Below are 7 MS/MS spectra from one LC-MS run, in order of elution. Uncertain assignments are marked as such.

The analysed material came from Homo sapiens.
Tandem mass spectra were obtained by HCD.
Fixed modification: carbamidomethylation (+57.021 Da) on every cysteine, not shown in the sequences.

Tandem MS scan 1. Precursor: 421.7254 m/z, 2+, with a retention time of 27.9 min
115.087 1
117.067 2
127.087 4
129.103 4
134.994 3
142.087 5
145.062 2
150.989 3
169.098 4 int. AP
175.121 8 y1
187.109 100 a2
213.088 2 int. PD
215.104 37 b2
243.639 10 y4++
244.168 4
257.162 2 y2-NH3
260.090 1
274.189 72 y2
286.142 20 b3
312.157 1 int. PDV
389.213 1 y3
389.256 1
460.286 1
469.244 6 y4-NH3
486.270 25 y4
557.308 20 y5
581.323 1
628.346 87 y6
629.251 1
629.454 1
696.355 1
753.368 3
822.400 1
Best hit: DVAAPDVR [secure, 99%]
Monoisotopic mass: 841.4294 Da; From protein: Opioid-binding protein/cell adhesion molecule (OPCML, Q14982)

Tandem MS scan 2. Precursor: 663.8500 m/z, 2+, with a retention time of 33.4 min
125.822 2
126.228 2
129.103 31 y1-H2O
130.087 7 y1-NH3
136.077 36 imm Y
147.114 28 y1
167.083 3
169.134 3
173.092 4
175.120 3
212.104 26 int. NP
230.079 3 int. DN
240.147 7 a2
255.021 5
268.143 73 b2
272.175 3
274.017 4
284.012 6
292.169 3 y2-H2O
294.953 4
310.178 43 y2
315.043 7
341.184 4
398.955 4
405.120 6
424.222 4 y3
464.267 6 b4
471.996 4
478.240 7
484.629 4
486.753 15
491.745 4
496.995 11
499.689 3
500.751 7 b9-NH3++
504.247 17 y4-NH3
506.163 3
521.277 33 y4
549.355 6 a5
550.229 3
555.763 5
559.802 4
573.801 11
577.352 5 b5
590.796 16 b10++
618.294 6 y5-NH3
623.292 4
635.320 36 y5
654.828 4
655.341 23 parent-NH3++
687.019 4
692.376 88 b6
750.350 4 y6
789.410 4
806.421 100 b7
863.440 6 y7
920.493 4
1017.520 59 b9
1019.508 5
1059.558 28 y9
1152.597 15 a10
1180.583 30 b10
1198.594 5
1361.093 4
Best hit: [Gln->pyro-Glu]-QRPVIDNPNYK [secure, 99%]
Monoisotopic mass: 1325.6728 Da; From protein: Calnexin (CANX, P27824)

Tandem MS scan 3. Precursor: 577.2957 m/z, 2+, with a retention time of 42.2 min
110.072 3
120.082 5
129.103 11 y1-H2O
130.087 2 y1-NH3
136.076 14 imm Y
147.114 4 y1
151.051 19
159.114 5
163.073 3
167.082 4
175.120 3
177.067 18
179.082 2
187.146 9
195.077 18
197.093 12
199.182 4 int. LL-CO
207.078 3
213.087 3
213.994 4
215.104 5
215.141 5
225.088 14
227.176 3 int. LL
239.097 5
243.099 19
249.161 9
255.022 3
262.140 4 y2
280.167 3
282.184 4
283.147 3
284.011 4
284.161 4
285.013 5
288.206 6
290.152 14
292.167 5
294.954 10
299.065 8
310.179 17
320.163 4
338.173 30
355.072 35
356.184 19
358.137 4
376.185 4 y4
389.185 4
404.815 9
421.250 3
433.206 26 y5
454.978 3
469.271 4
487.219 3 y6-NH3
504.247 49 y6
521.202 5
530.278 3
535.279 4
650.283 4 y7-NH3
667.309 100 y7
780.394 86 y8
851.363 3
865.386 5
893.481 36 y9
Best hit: YPLLYAGGGN[Deamidated]K [probable, 90%]
Monoisotopic mass: 1152.5815 Da

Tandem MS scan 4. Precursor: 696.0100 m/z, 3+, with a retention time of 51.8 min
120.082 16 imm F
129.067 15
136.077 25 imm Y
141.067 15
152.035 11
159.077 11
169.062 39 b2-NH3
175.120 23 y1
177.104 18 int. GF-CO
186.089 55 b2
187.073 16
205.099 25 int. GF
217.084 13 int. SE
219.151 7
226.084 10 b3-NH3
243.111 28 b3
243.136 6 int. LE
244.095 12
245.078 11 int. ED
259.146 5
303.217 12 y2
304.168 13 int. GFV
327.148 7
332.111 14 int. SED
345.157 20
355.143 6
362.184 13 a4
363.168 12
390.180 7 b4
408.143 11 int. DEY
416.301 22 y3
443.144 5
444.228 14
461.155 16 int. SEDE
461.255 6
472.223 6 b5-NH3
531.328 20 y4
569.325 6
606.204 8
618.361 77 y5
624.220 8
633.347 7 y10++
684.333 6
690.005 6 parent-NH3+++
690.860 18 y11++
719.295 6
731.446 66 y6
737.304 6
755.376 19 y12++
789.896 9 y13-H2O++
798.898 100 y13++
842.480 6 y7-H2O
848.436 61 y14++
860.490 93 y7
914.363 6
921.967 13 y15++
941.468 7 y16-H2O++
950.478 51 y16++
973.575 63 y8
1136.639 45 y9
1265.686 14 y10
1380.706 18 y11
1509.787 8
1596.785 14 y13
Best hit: GQGFVSEDEYLEISDIKR selected as M+1 [favoured, 65%]; or GQ[Deamidated]GFVSEDEYLEISDIKR [outside chance, 25%]
From protein: Opioid-binding protein/cell adhesion molecule (OPCML, Q14982)

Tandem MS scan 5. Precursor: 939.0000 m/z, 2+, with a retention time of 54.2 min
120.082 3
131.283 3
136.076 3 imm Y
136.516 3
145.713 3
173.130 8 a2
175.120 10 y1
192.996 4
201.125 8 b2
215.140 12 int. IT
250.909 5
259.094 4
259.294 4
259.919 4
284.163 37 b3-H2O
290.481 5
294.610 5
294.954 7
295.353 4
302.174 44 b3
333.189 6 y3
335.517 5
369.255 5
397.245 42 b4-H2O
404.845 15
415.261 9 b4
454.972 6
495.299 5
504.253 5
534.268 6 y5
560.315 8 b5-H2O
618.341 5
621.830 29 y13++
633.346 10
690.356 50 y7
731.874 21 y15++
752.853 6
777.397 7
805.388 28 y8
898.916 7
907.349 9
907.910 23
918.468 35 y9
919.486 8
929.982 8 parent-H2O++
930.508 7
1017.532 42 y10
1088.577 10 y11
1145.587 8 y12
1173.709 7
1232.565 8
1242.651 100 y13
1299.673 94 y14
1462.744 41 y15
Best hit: SITLYGPGAVIDGVNSASR [secure, 99%]
Monoisotopic mass: 1875.9690 Da; From protein: Opioid-binding protein/cell adhesion molecule (OPCML, Q14982)

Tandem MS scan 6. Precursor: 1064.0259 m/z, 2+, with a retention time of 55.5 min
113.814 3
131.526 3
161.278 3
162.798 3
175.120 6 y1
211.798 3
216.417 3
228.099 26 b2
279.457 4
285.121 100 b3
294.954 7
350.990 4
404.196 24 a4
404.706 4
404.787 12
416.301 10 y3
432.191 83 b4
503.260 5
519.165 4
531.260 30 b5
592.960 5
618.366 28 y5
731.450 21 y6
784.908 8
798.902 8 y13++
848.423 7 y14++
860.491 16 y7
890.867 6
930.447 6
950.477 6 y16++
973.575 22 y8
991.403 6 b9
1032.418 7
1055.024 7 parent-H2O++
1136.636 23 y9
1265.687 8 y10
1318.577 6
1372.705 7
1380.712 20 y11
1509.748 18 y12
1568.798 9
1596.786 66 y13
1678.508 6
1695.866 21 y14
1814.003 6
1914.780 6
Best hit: [Acetyl]-GQGFVSEDEYLEISDIKR [secure, 99%]
Monoisotopic mass: 2126.0168 Da; From protein: Opioid-binding protein/cell adhesion molecule (OPCML, Q14982)

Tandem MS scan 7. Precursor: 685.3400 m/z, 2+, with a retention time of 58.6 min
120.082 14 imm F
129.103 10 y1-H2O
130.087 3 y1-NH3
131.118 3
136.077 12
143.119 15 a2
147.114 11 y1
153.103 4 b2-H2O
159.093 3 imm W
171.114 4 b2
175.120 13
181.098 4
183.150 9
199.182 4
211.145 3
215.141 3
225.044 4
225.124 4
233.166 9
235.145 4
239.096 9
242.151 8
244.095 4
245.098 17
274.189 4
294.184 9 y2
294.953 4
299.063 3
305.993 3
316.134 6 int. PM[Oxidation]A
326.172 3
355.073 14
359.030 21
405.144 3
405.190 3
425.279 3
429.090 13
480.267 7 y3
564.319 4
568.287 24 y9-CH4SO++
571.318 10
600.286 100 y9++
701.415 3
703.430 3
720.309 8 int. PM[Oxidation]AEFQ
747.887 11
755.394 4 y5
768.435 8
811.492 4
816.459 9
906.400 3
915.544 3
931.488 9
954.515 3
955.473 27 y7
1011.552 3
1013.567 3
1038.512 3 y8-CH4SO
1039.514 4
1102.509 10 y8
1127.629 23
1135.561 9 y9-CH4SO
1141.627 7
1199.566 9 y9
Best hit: AVPM[Oxidation]AEFQWFK [secure, 99%]
Monoisotopic mass: 1368.6536 Da; From protein: Opioid-binding protein/cell adhesion molecule (OPCML, Q14982)